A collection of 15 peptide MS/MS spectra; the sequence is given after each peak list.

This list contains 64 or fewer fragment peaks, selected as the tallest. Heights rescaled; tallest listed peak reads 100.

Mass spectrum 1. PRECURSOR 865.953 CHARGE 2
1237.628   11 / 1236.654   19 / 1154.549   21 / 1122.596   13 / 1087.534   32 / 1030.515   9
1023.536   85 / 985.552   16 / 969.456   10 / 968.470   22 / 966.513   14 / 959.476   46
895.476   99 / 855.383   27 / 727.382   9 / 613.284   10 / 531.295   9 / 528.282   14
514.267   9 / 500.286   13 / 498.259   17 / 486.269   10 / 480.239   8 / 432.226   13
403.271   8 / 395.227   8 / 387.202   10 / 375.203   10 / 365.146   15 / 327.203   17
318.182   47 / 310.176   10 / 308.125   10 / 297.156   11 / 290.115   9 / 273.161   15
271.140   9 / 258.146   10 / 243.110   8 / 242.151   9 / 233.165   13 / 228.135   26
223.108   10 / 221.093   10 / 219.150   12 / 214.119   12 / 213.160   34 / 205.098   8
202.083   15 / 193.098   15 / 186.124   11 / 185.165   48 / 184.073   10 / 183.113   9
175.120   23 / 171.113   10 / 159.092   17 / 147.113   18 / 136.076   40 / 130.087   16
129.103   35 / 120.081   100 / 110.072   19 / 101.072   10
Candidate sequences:
- IGFINVGAPAGGM[+15.9949]NAAVR | 90%
Calculated mass: 1729.8934 Da
Intensity explained: 48%
Peak labels: y1 175.120, y10 959.476, y10++ 480.239, y11 1030.515, y12 1087.534, b2 171.113, b3 318.182, y8-CH4SO 727.382, y10-CH4SO 895.476, y11-CH4SO 966.513, y12-CH4SO 1023.536, y14-CH4SO 1236.654, b5-NH3 528.282, internal VGA 228.135, internal AAV 242.151, internal NVG 271.140, internal GAPA 297.156, internal INV 327.203, internal FIN 375.203, internal GFIN 432.226, imm F 120.081

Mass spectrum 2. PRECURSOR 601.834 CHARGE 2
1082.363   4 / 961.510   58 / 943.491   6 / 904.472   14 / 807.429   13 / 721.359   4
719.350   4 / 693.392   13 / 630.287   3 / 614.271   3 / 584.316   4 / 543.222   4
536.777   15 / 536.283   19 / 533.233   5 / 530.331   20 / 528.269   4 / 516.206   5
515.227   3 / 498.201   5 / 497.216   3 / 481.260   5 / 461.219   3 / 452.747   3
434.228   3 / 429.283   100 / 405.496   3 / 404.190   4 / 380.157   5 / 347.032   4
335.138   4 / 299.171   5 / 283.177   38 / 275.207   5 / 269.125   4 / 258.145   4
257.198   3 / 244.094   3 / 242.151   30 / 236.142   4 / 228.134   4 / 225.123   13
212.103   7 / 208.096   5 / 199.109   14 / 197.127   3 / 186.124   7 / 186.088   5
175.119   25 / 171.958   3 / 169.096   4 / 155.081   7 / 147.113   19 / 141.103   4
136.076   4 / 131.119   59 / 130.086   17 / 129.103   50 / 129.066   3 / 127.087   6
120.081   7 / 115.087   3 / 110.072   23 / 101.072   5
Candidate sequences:
- IQGPNYTPGKK | 90%
Calculated mass: 1201.6455 Da
Intensity explained: 68%
Peak labels: y1 147.113, y2 275.207, y4 429.283, y5 530.331, y6 693.392, y7 807.429, y8++ 452.747, y9 961.510, y9++ 481.260, b2 242.151, b3 299.171, y1-H2O 129.103, y1-NH3 130.086, y2-H2O 257.198, y9-H2O 943.491, y10-H2O++ 536.283, y10-NH3++ 536.777, b2-NH3 225.123, internal GP-CO 127.087, internal GP 155.081, internal QG 186.088, internal GK 186.124, internal TP 199.109, internal PN 212.103, internal GPN 269.125, internal PGK 283.177, internal PNYTPG 630.287, imm Q 101.072, imm Y 136.076

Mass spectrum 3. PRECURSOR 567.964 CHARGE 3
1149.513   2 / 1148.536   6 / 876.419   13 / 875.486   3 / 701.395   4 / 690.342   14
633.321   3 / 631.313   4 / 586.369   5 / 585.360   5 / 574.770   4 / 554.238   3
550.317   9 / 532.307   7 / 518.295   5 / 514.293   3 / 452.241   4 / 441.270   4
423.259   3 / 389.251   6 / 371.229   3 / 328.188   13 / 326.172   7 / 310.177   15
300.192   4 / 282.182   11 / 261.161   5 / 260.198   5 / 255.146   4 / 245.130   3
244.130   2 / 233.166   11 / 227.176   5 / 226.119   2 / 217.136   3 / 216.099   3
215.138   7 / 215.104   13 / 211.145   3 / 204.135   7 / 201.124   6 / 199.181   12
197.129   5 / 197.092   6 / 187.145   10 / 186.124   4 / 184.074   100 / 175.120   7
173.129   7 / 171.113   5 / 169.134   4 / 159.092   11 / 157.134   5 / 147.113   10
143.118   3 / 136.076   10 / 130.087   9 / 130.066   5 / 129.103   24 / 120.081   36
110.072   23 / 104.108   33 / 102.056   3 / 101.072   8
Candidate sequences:
- [+42.0106]-ATLILGSQWGDEGKGK | 99%
Calculated mass: 1700.8733 Da
Intensity explained: 33%
Peak labels: y1 147.113, y2 204.135, y4 389.251, y5 518.295, y6 633.321, y7 690.342, y8 876.419, y11 1148.536, y11++ 574.770, y12++ 631.313, b2 215.104, b3 328.188, b4 441.270, y1-H2O 129.103, y1-NH3 130.087, y2-H2O 186.124, b2-H2O 197.092, b3-H2O 310.177, b4-H2O 423.259, a3 300.192, internal ILGS 371.229, imm Q 101.072, imm E 102.056, imm W 159.092

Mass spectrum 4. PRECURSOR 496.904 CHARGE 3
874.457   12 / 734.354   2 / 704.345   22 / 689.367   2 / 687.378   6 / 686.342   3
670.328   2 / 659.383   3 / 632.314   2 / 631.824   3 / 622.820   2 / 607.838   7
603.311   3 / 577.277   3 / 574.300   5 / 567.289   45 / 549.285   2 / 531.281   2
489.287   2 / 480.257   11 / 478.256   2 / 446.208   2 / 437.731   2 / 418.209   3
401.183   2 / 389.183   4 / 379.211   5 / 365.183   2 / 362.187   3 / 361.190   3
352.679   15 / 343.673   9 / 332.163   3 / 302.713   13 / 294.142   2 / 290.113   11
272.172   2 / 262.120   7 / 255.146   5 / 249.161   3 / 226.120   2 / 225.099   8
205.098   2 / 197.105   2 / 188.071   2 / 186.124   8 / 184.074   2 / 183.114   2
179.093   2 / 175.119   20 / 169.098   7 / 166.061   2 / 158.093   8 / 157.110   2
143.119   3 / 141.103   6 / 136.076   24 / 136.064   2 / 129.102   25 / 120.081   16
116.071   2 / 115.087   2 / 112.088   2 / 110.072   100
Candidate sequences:
- KGS[+79.9663]YVGIHSTGFR | 99%
Calculated mass: 1487.6922 Da
Intensity explained: 73%
Peak labels: y1 175.119, y3 379.211, y4 480.257, y5 567.289, y6 704.345, y6++ 352.679, y8 874.457, y8++ 437.731, b2 186.124, y1-H2O 157.110, y1-NH3 158.093, y3-NH3 362.187, y6-H2O 686.342, y6-H2O++ 343.673, y9-H2O++ 478.256, y11-H3PO4++ 603.311, y12-H3PO4++ 631.824, b2-NH3 169.098, b3-H3PO4 255.146, b4-H3PO4 418.209, b6-H3PO4 574.300, b7-H3PO4 687.378, internal HS-CO 197.105, internal GF 205.098, internal HS 225.099, imm H 110.072, imm R-NH3 112.088, imm F 120.081, imm Y 136.076

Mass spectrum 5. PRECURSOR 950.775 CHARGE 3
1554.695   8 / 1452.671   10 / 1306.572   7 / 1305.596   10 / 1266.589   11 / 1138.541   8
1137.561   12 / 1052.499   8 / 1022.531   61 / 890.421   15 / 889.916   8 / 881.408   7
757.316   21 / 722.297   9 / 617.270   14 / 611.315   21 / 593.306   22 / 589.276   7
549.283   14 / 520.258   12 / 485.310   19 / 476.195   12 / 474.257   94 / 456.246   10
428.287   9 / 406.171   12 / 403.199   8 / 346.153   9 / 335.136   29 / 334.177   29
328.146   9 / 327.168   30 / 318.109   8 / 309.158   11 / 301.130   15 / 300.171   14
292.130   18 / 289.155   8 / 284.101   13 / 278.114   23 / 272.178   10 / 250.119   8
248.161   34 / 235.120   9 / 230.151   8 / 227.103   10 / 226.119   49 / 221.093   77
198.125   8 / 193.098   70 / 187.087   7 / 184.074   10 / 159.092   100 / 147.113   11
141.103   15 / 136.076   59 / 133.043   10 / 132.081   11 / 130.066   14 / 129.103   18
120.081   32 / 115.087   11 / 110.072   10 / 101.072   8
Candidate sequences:
- GYLWNYGAFPQTWEDPNSIHPETK | 99%
Calculated mass: 2849.3085 Da
Intensity explained: 82%
Peak labels: y1 147.113, y2 248.161, y4 474.257, y5 611.315, y9 1022.531, y10 1137.561, y11 1266.589, y12 1452.671, y15++ 889.916, b2 221.093, b3 334.177, b4 520.258, y1-H2O 129.103, y2-H2O 230.151, y4-H2O 456.246, y5-H2O 593.306, y15-NH3++ 881.408, b5-NH3 617.270, a2 193.098, internal PQ-CO 198.125, internal PQ 226.119, internal PE 227.103, internal HP 235.120, internal NY-CO 250.119, internal LW-CO 272.178, internal NY 278.114, internal YGA 292.130, internal LW 300.171, internal WN 301.130, internal PQT-H2O 309.158, internal PQT 327.168, internal NYG 335.136, internal NYGA 406.171, internal PNSIH 549.283, internal PQTWED 757.316, imm Q 101.072, imm H 110.072, imm F 120.081, imm Y 136.076, imm W 159.092, y15++ isotope 890.421

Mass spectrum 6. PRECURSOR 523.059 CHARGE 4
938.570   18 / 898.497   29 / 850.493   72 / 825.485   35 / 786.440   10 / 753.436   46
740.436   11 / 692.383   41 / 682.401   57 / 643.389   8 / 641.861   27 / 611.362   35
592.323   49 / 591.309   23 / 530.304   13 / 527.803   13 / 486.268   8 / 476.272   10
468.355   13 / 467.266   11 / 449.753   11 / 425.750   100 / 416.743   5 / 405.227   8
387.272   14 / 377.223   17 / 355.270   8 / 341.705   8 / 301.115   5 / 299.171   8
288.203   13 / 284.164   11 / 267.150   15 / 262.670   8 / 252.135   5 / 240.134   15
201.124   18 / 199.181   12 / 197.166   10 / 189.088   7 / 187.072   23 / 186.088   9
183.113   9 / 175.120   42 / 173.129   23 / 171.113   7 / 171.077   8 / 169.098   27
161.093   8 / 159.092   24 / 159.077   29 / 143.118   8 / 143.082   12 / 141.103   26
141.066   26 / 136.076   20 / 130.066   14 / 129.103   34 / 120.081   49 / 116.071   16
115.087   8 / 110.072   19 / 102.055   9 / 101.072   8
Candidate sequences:
- KLLIGQDGILSTPAASHVIR | 99%
Calculated mass: 2088.2055 Da
Intensity explained: 63%
Peak labels: y1 175.120, y2 288.203, y3 387.272, y4++ 262.670, y5 611.362, y6 682.401, y6++ 341.705, y7 753.436, y7++ 377.223, y8 850.493, y8++ 425.750, y8+++ 284.164, y9++ 476.272, b3 355.270, b4 468.355, b8 825.485, b9 938.570, y8-H2O++ 416.743, y9-H2O++ 467.266, internal AA-CO 115.087, internal AS-H2O 141.066, internal PA-CO 141.103, internal AA 143.082, internal IG-CO 143.118, internal AS 159.077, internal ST-CO 161.093, internal PA 169.098, internal ST-H2O 171.077, internal IG 171.113, internal LS-CO 173.129, internal LS-H2O 183.113, internal GQ 186.088, internal ST 189.088, internal LS 201.124, internal PAA 240.134, internal IGQ 299.171, internal GQD 301.115, imm Q 101.072, imm H 110.072

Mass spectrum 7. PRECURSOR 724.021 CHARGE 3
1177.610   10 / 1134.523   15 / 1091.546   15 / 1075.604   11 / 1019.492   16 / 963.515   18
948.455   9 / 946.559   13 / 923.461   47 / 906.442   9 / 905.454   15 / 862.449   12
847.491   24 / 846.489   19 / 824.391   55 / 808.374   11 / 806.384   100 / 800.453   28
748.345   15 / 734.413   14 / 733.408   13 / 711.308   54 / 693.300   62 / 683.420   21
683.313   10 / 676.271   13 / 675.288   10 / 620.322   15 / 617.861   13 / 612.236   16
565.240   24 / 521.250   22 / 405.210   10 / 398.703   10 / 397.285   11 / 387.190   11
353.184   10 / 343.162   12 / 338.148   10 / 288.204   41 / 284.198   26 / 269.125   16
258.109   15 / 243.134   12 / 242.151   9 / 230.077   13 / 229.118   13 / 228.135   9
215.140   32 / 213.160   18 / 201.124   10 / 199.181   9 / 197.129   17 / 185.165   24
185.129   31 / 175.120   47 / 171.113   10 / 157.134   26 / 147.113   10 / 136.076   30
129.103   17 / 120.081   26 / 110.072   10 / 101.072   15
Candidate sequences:
- STDHGNVLVLDNVIQC[+57.0215]TER | 99%
Calculated mass: 2169.0484 Da
Intensity explained: 43%
Peak labels: y1 175.120, y3 405.210, y4 565.240, y5 693.300, y6 806.384, y7 905.454, y8 1019.492, y9 1134.523, b6 612.236, b7 711.308, b8 824.391, b9 923.461, y5-H2O 675.288, y5-NH3 676.271, y5-H2O++ 338.148, b9-NH3 906.442, a7 683.313, internal LDN 343.162, imm Q 101.072, imm H 110.072

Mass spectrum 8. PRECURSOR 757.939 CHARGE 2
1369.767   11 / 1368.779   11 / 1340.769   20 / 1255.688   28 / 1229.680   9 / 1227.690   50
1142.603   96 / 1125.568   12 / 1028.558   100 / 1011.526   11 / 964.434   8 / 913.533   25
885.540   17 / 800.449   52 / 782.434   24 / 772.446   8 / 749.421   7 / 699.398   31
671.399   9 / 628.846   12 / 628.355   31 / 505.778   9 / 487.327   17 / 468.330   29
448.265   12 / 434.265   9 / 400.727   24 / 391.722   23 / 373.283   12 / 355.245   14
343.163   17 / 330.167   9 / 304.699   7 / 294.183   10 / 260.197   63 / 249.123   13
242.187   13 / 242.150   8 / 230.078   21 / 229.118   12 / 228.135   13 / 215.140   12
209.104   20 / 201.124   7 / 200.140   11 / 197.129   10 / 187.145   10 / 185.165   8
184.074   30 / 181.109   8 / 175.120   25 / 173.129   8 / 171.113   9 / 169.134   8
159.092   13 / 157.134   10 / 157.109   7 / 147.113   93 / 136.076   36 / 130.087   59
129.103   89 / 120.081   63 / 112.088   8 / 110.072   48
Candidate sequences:
- RVVIC[+57.0215]ATIDNLLK | 99%
Calculated mass: 1513.8650 Da
Intensity explained: 74%
Peak labels: y1 147.113, y2 260.197, y3 373.283, y4 487.327, b3 355.245, b4 468.330, b5 628.355, b6 699.398, b7 800.449, b7++ 400.727, b8 913.533, b9 1028.558, b10 1142.603, b11 1255.688, b12 1368.779, y1-H2O 129.103, y1-NH3 130.087, y2-H2O 242.187, y12-H2O 1340.769, b7-H2O 782.434, b7-H2O++ 391.722, b8-H2O++ 448.265, b9-NH3 1011.526, b9-H2O++ 505.778, b10-NH3 1125.568, a6 671.399, a8 885.540, a11 1227.690, p-NH3++ 749.421, internal TI-CO 187.145, internal TI-H2O 197.129, internal NL-CO 200.140, internal ID-CO 201.124, internal TI 215.140, internal NL 228.135, internal ID 229.118, internal DN 230.078, internal TID 330.167, internal IDN 343.163, imm R-NH3 112.088

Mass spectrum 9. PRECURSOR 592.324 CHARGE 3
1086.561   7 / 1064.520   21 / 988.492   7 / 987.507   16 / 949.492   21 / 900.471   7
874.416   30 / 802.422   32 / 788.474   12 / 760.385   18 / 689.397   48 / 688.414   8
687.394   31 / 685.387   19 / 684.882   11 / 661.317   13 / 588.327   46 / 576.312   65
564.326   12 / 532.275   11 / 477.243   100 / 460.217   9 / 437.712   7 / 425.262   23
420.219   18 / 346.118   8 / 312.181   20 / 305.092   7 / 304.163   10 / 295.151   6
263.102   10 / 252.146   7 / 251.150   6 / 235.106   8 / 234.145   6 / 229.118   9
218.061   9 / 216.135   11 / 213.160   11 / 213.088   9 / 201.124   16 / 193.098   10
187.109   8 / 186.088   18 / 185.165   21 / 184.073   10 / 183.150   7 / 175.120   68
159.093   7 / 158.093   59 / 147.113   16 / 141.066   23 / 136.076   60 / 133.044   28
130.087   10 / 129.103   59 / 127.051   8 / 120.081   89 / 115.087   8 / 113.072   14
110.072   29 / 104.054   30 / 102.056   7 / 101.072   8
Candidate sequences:
- VSKSEIDDIVLVGGSTR | 99%
Calculated mass: 1773.9472 Da
Intensity explained: 34%
Peak labels: y1 175.120, y4 420.219, y5 477.243, y6 576.312, y7 689.397, y8 788.474, b2 187.109, b8 874.416, b8++ 437.712, b9 987.507, b10 1086.561, y1-NH3 158.093, y5-NH3 460.217, imm E 102.056

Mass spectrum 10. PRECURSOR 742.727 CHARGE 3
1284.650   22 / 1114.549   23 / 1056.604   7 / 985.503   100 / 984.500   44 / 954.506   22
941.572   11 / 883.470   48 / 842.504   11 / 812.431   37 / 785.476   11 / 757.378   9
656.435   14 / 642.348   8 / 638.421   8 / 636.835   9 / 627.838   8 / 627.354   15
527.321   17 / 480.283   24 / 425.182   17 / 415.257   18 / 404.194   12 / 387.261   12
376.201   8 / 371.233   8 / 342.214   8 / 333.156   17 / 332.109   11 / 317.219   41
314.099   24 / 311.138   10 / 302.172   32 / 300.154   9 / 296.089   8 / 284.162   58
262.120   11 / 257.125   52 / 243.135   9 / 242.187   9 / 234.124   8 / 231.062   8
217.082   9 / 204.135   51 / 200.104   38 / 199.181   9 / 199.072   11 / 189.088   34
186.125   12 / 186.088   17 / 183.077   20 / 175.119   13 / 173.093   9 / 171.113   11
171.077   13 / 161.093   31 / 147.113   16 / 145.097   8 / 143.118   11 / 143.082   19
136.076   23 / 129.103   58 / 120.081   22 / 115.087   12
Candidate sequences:
- TSLIKIEGVDDTAAANFYLGK | 99%
Calculated mass: 2225.1580 Da
Intensity explained: 74%
Peak labels: y1 147.113, y2 204.135, y3 317.219, y4 480.283, y5 627.354, y7 812.431, y8 883.470, y9 954.506, b2 189.088, b3 302.172, b4 415.257, b6 656.435, b7 785.476, b8 842.504, b9 941.572, b10 1056.604, b12++ 636.835, y1-H2O 129.103, y2-H2O 186.125, b2-H2O 171.077, b3-H2O 284.162, b6-H2O 638.421, b12-H2O++ 627.838, a2 161.093, a4 387.261, internal AA-CO 115.087, internal AA 143.082, internal LG-CO 143.118, internal TA-CO 145.097, internal LG 171.113, internal TA 173.093, internal AN 186.088, internal DT-H2O 199.072, internal DT 217.082, internal DD 231.062, internal NF-CO 234.124, internal IK 242.187, internal IE 243.135, internal AAN 257.125, internal NF 262.120, internal IEG 300.154, internal FY 311.138, internal DDT-H2O 314.099, internal DDT 332.109, internal ANF 333.156, internal KIE 371.233, internal AANF 404.194, internal NFY 425.182, imm F 120.081, imm Y 136.076

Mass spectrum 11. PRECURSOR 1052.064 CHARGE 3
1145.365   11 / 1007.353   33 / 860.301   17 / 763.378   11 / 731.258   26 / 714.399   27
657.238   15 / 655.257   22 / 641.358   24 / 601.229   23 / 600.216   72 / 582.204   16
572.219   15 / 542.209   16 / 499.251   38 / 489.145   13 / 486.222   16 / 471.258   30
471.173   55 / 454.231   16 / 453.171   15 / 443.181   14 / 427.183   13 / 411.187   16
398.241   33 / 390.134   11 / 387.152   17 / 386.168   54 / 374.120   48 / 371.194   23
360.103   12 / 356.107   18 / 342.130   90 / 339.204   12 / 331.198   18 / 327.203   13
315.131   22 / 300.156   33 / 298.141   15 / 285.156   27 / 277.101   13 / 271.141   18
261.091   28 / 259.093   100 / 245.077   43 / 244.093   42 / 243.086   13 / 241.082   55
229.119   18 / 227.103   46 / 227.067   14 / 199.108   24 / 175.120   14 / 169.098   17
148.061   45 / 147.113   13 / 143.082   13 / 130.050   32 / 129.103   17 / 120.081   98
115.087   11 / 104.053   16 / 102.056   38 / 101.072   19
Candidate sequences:
- AAQDLPAEEDDEEDDEEFVPEDEEMEE | 90%
Calculated mass: 3153.1776 Da
Intensity explained: 57%
Peak labels: y1 148.061, y2 277.101, y8 1007.353, b2 143.082, b3 271.141, b4 386.168, b5 499.251, y1-H2O 130.050, y2-H2O 259.093, y3-H2O 390.134, a2 115.087, a5 471.258, internal PAE 298.141, internal AQD 315.131, internal PED 342.130, internal EED-H2O 356.107, internal EDD 360.103, internal EED 374.120, internal PAEE 427.183, internal QDLP 454.231, internal PEDE 471.173, internal EEDD 489.145, internal PAEED 542.209, internal PEDEE 600.216, internal PAEEDD 657.238, internal PEDEEM 731.258, imm Q 101.072, imm E 102.056, imm M 104.053, imm F 120.081

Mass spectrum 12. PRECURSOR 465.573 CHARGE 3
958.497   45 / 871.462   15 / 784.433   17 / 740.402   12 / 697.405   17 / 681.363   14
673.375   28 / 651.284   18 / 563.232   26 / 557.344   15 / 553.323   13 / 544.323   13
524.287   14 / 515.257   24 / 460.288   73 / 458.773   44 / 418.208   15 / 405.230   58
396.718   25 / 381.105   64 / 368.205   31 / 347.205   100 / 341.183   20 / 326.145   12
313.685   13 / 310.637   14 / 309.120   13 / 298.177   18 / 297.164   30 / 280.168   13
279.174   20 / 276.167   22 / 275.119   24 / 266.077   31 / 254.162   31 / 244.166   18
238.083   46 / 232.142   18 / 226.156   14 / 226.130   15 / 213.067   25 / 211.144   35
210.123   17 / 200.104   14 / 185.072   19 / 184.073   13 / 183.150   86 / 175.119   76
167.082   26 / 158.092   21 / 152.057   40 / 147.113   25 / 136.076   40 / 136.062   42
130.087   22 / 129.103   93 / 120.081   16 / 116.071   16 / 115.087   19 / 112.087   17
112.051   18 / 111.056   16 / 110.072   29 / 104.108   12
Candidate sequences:
- KPLSSSAS[+79.9663]PLATR | 95%
Calculated mass: 1393.6966 Da
Intensity explained: 28%
Peak labels: y1 175.119, y2 276.167, y3 347.205, y4 460.288, y5 557.344, y5++ 279.174, b2 226.156, y1-NH3 158.092, y6-H3PO4++ 313.685, y7-H3PO4 697.405, y8-H3PO4 784.433, y9-H3PO4 871.462, y10-H3PO4 958.497, b8-H3PO4 740.402, internal PLS-H2O 280.168, internal PLS 298.177, imm R-NH3 112.087

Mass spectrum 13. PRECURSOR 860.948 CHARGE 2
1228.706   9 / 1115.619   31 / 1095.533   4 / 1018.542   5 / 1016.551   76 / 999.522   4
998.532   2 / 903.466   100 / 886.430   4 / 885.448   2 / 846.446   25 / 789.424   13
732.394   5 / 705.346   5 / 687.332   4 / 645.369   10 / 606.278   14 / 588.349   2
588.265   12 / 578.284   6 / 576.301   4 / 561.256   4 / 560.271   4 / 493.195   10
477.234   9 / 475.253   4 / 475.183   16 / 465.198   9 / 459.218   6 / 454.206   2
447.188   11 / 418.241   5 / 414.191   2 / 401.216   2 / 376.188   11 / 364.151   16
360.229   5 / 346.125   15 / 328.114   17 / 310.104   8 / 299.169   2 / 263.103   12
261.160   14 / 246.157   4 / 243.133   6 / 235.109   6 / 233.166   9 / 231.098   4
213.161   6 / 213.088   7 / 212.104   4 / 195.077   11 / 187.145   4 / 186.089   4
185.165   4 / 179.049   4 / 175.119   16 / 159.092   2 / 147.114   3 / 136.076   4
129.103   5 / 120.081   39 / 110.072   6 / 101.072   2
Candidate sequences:
- ETDFLVIGGGSGGIATAR | 99%
Calculated mass: 1719.8792 Da
Intensity explained: 84%
Peak labels: y1 175.119, y2 246.157, y4 418.241, y6 588.349, y7 645.369, y8 732.394, y9 789.424, y10 846.446, y11 903.466, y12 1016.551, y13 1115.619, y14 1228.706, b2 231.098, b3 346.125, b4 493.195, b5 606.278, b6 705.346, y4-NH3 401.216, y11-H2O 885.448, y12-H2O 998.532, y12-NH3 999.522, b2-H2O 213.088, b3-H2O 328.114, b4-H2O 475.183, b5-H2O 588.265, b6-H2O 687.332, a4 465.198, a5 578.284, internal LV-CO 185.165, internal LV 213.161, internal FL-CO 233.166, internal DF-CO 235.109, internal FL 261.160, internal DF 263.103, internal FLV 360.229, internal TDF 364.151, internal DFL 376.188, internal DFLV 475.253, internal TDFL 477.234, imm F 120.081

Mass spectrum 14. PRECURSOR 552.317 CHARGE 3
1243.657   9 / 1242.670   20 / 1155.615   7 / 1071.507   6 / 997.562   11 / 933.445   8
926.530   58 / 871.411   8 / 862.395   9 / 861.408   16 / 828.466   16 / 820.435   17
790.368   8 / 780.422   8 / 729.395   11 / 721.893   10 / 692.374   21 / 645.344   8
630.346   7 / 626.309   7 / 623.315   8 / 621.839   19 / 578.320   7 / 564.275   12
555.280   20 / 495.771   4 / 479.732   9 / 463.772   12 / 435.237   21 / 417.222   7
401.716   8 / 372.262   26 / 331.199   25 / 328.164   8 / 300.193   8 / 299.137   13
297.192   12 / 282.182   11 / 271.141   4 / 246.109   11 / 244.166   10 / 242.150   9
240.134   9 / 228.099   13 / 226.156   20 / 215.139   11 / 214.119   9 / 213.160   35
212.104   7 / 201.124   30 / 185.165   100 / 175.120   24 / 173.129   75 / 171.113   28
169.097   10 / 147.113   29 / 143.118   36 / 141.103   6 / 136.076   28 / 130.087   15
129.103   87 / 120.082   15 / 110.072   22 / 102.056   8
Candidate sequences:
- VLSISGTAPAKEEPKK | 99%
Calculated mass: 1653.9301 Da
Intensity explained: 47%
Peak labels: y1 147.113, y3 372.262, y5 630.346, y8 926.530, y8++ 463.772, y9 997.562, y11++ 578.320, y12 1242.670, y12++ 621.839, y14++ 721.893, b2 213.160, b3 300.193, y1-H2O 129.103, y1-NH3 130.087, y4-H2O++ 242.150, b3-H2O 282.182, a2 185.165, internal SGT-H2O 228.099, internal APA 240.134, internal SGT 246.109, internal PAK 297.192, internal PAKEE 555.280, imm E 102.056

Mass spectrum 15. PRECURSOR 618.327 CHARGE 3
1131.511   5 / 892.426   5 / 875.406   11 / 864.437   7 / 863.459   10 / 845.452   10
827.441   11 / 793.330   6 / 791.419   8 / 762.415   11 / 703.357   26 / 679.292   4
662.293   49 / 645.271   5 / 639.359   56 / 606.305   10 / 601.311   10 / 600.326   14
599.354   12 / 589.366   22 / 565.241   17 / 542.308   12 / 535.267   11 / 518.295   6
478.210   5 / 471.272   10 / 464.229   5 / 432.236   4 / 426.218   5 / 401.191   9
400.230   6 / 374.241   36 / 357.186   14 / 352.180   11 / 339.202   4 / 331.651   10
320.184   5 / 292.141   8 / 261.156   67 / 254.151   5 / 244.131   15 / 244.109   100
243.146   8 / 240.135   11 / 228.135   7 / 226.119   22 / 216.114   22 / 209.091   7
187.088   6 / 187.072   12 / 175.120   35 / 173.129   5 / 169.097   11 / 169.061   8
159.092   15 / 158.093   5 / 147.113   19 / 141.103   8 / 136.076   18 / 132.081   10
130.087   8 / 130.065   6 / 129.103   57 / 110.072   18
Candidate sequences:
- KTLAGGAYTVSTPAAAAM[+15.9949]R | 90%
Calculated mass: 1851.9513 Da
Intensity explained: 27%
Peak labels: y1 175.120, y4 464.229, y5 535.267, y6 606.305, y7 703.357, y7++ 352.180, b7 599.354, b8 762.415, b9 863.459, b9++ 432.236, y1-NH3 158.093, y4-CH4SO 400.230, y5-CH4SO 471.272, y6-CH4SO 542.308, y7-CH4SO 639.359, y7-CH4SO++ 320.184, y9-CH4SO 827.441, b9-H2O 845.452, imm Y 136.076

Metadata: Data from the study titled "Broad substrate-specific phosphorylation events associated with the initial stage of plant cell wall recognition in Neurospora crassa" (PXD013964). Material from Neurospora crassa was analysed. Digestion was done with trypsin. The data come from Q Exactive.